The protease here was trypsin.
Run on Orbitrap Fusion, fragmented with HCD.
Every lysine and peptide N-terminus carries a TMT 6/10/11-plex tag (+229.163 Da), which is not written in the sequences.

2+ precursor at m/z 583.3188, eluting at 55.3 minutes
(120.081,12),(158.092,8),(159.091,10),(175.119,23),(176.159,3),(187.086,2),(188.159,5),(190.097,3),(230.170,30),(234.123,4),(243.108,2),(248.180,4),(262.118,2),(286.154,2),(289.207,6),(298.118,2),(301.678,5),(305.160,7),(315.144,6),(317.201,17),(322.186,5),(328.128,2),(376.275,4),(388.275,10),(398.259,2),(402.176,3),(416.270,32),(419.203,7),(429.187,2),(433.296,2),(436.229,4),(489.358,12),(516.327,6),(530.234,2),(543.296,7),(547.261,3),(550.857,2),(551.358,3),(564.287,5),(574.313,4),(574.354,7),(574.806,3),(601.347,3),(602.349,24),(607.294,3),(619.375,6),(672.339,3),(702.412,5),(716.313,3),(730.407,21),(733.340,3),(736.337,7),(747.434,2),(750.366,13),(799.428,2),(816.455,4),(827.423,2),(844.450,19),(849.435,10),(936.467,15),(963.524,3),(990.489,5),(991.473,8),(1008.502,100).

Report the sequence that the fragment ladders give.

The precursor ion at m/z 583.3188 carries charge 2+, so its neutral mass is 1164.623 Da.

y ladder, starting at 19.018 for water plus a proton, read from the C-terminus:
y1 175.119: +156.101 = R
y2 322.186: +147.067 = F
y3 436.229: +114.043 = N
y4 564.287: +128.058 = Q
y5 750.366: +186.079 = W
y6 849.435: +99.069 = V
MH+ exceeds the last y ion by 316.20, corresponding to S with the terminal +229.16

b series (read from the N-terminus; start 1.007, a proton):
b1 317.201: +316.194 = S with the terminal +229.16
b2 416.270: +99.069 = V
b3 602.349: +186.079 = W
b4 730.407: +128.058 = Q
b5 844.450: +114.043 = N
Remaining mass between the last b ion and MH+ - H2O: 303.17 = a gap, perhaps F + R

SVWQNFR is the matched peptide, and its calculated mass is 1164.624 Da.

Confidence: 99%
Labelled peaks: 120.081 = imm. F; 158.092 = y1-17; 159.091 = imm. W; 175.119 = y1; 230.170 = cleaved tag; 234.123 = int NF-28; 243.108 = int QN; 262.118 = int NF; 286.154 = int VW; 289.207 = a1; 305.160 = y2-17; 315.144 = int WQ; 317.201 = b1; 322.186 = y2; 388.275 = a2; 398.259 = b2-18; 416.270 = b2; 419.203 = y3-17; 429.187 = int WQN; 436.229 = y3; 547.261 = y4-17; 564.287 = y4; 574.313 = precursor-18^2+; 574.354 = a3; 574.806 = precursor-17^2+; 602.349 = b3; 702.412 = a4; 730.407 = b4; 733.340 = y5-17; 750.366 = y5; 816.455 = a5; 827.423 = b5-17; 844.450 = b5; 849.435 = y6